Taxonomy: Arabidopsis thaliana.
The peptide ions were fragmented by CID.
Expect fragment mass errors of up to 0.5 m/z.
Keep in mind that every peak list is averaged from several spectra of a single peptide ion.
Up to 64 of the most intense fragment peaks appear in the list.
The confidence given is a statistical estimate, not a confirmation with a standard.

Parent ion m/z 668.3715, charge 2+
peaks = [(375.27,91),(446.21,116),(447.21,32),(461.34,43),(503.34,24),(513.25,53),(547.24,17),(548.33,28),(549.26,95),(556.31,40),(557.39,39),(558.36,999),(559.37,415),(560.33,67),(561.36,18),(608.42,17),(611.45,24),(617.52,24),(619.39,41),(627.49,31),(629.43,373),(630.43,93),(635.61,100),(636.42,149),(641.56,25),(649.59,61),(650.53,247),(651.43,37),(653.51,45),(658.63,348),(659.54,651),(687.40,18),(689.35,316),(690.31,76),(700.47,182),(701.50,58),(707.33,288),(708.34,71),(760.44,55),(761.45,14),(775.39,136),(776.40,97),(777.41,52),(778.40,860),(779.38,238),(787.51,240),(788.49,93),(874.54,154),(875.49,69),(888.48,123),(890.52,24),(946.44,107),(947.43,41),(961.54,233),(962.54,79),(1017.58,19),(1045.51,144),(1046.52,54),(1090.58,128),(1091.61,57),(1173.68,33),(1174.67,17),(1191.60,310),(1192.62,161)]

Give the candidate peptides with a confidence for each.
(itraq4)-TESSSAAPAVK(itraq4)
Estimated probability: 99%
Alternatives: none in contention

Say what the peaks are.
461.34 -> y3 | 558.36 -> y4 | 629.43 -> y5 | 700.47 -> y6 | 787.51 -> y7 | 874.54 -> y8 | 961.54 -> y9 | 1090.58 -> y10 | 375.27 -> b2 | 549.26 -> b4 | 636.42 -> b5 | 707.33 -> b6 | 778.40 -> b7 | 946.44 -> b9 | 1045.51 -> b10 | 611.45 -> y5-H2O | 689.35 -> b6-H2O | 760.44 -> b7-H2O | 659.54 -> prec-H2O^2 | 559.37 -> y4 isotope | 630.43 -> y5 isotope | 690.31 -> b6-H2O isotope | 701.50 -> y6 isotope | 708.34 -> b6 isotope | 761.45 -> b7-H2O isotope | 779.38 -> b7 isotope | 788.49 -> y7 isotope | 947.43 -> b9 isotope | 962.54 -> y9 isotope | 1046.52 -> b10 isotope | 1091.61 -> y10 isotope

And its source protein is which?
Photosystem I reaction center subunit II-2, chloroplastic (PSAD2, Q9SA56), residues 47 to 57.

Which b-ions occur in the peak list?
b2, b4, b5, b6, b7, b9 and b10.